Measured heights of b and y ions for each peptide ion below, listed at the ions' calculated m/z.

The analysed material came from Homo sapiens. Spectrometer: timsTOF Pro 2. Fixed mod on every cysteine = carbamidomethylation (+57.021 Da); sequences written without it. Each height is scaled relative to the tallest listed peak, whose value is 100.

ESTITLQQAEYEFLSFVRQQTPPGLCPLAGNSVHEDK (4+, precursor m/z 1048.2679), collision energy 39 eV
532.261 49 b(5)+
583.794 54 y(11)++
645.345 61 b(6)+
845.914 100 y(16)++
885.406 54 y(8)+
901.463 72 b(8)+
956.443 25 y(9)+
972.500 82 b(9)+
1166.580 29 y(11)+
1250.621 32 b(21)++
1264.606 13 b(11)+
1325.674 43 y(24)++
1326.611 19 y(12)+
1593.769 17 y(15)+

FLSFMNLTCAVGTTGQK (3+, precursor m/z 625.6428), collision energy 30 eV
261.160 89 b(2)+
511.750 39 y(10)++
591.310 94 y(6)+
690.378 7 y(7)+
740.344 39 b(6)+
761.415 54 y(8)+
764.368 100 y(14)++
921.446 27 y(9)+

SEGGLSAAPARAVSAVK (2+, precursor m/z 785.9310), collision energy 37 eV
444.209 100 b(5)+
602.278 36 b(7)+
673.315 47 b(8)+
730.457 23 y(7)+
898.547 75 y(9)+
969.584 93 y(10)+
1040.621 58 y(11)+
1424.749 47 b(16)+

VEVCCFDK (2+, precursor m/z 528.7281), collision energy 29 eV
229.118 89 b(2)+
409.208 66 y(3)+
569.239 78 y(4)+
729.269 100 y(5)+
828.338 25 y(6)+
957.380 52 y(7)+

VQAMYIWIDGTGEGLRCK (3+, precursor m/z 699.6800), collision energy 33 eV
228.134 28 b(2)+
299.171 20 b(3)+
430.212 30 b(4)+
546.759 19 y(10)++
576.329 4 y(4)+
593.275 24 b(5)+
603.301 28 y(11)++
633.350 25 y(5)+
696.340 22 y(12)++
706.359 29 b(6)+
752.882 28 y(13)++
762.393 18 y(6)+
819.414 17 y(7)+
834.414 47 y(14)++
892.439 17 b(7)+
895.948 20 b(16)++
899.934 16 y(15)++
920.462 18 y(8)+
935.453 100 y(16)++
977.483 23 y(9)+
999.482 19 y(17)++
1092.510 12 y(10)+
1205.594 15 y(11)+
1391.674 15 y(12)+

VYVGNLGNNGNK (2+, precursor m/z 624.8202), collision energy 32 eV
263.139 95 b(2)+
432.220 15 y(4)+
546.263 53 y(5)+
603.284 52 y(6)+
716.369 94 y(7)+
830.411 41 y(8)+
887.433 100 y(9)+
986.501 89 y(10)+
988.485 31 b(10)+
1149.565 15 y(11)+

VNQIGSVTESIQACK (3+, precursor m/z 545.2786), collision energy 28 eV
307.143 21 y(2)+
342.177 37 b(3)+
378.181 82 y(3)+
418.203 26 y(7)++
455.261 21 b(4)+
468.726 35 y(8)++
506.239 55 y(4)+
512.283 11 b(5)+
518.261 26 y(9)++
590.287 21 y(11)++
599.315 42 b(6)+
619.323 5 y(5)+
646.829 8 y(12)++
698.383 16 b(7)+
706.355 100 y(6)+
710.859 12 y(13)++
799.431 20 b(8)+
835.398 22 y(7)+
936.445 21 y(8)+
1015.505 13 b(10)+
1035.514 26 y(9)+
1122.546 24 y(10)+
1179.567 15 y(11)+

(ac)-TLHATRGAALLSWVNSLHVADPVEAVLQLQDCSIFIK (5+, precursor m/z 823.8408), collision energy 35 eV
407.265 17 y(3)+
517.791 53 b(10)++
562.294 75 y(9)++
574.333 66 b(11)++
607.381 76 y(5)+
617.849 55 b(12)++
626.324 65 y(10)++
710.888 80 b(13)++
767.919 78 y(13)++
817.444 80 b(15)++
850.453 66 b(8)+
882.439 37 y(7)+
1010.498 55 y(8)+
1071.084 61 b(20)++
1123.582 49 y(9)+
1128.598 68 b(21)++
1141.596 62 y(20)++
1226.658 42 b(23)++
1251.640 33 y(10)+
1291.180 76 b(24)++
1376.232 100 b(26)++
1674.889 36 b(31)++

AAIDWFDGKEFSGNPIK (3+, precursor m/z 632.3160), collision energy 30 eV
256.166 6 b(3)+
308.177 8 y(6)++
357.250 14 y(3)+
371.193 26 b(4)+
471.293 6 y(4)+
510.280 7 y(9)++
528.314 12 y(5)+
538.790 19 y(10)++
557.272 7 b(5)+
567.267 9 b(10)++
596.304 24 y(11)++
615.346 16 y(6)+
640.801 7 b(11)++
669.838 45 y(12)++
704.340 7 b(6)+
762.414 11 y(7)+
762.878 41 y(13)++
769.849 6 b(14)++
819.367 9 b(7)+
820.391 100 y(14)++
876.389 7 b(8)+
876.933 61 y(15)++
891.457 13 y(8)+
912.452 20 y(16)++
1004.484 4 b(9)+
1019.552 4 y(9)+
1076.573 7 y(10)+
1133.526 4 b(10)+
1191.600 4 y(11)+
1280.595 1 b(11)+
1338.669 4 y(12)+
1635.744 2 b(15)+

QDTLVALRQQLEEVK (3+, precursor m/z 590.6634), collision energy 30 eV
123.594 3 y(2)++
244.093 30 b(2)+
246.181 22 y(2)+
345.140 29 b(3)+
375.224 37 y(3)+
504.266 16 y(4)+
515.288 48 y(8)++
557.293 35 b(5)+
571.830 31 y(9)++
607.349 100 y(10)++
617.350 31 y(5)+
656.883 44 y(11)++
713.425 37 y(12)++
741.414 25 b(7)+
762.904 39 b(13)++
763.949 48 y(13)++
821.462 16 y(14)++
873.468 3 y(7)+
1029.569 22 y(8)+
1142.653 27 y(9)+
1213.690 15 y(10)+

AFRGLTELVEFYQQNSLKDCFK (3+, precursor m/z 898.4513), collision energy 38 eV
444.751 55 b(8)++
545.319 49 b(5)+
569.239 10 y(4)+
570.279 43 y(9)++
697.334 35 y(5)+
777.901 40 b(13)++
789.375 44 y(12)++
810.418 8 y(6)+
853.896 33 y(13)++
897.450 15 y(7)+
898.952 51 b(15)++
903.430 100 y(14)++
959.972 32 y(15)++
987.562 22 b(9)+
1116.605 24 b(10)+
1139.551 20 y(9)+
1160.070 36 y(19)++
1200.586 21 b(20)++
1263.673 11 b(11)+
1267.610 28 y(10)+
1274.120 43 b(21)++
1426.737 5 b(12)+
1430.673 28 y(11)+

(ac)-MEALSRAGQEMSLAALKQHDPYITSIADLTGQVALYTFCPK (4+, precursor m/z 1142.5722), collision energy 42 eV
244.166 37 y(2)+
404.196 64 y(3)+
551.265 49 y(4)+
652.312 61 y(5)+
759.358 62 b(14)++
815.376 55 y(6)+
928.460 28 y(7)+
942.482 64 y(17)++
979.495 56 b(18)++
999.497 21 y(8)+
1098.565 45 y(9)+
1105.538 100 b(20)++
1226.624 31 y(10)+
1283.645 27 y(11)+
1384.693 26 y(12)+
1433.726 84 y(25)++
1442.720 53 b(26)++
1478.239 63 b(27)++
1497.777 34 y(13)+
1535.752 52 b(28)++

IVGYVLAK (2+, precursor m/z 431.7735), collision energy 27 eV
331.234 20 y(3)+
430.302 17 y(4)+
433.245 11 b(4)+
532.313 14 b(5)+
593.366 15 y(5)+
650.387 100 y(6)+
749.456 37 y(7)+

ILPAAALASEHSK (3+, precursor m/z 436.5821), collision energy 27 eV
500.246 38 y(4)+
541.285 67 y(11)++
587.278 54 y(5)+
658.315 59 y(6)+
771.400 100 y(7)+
842.437 15 y(8)+
913.474 57 y(9)+
984.511 38 y(10)+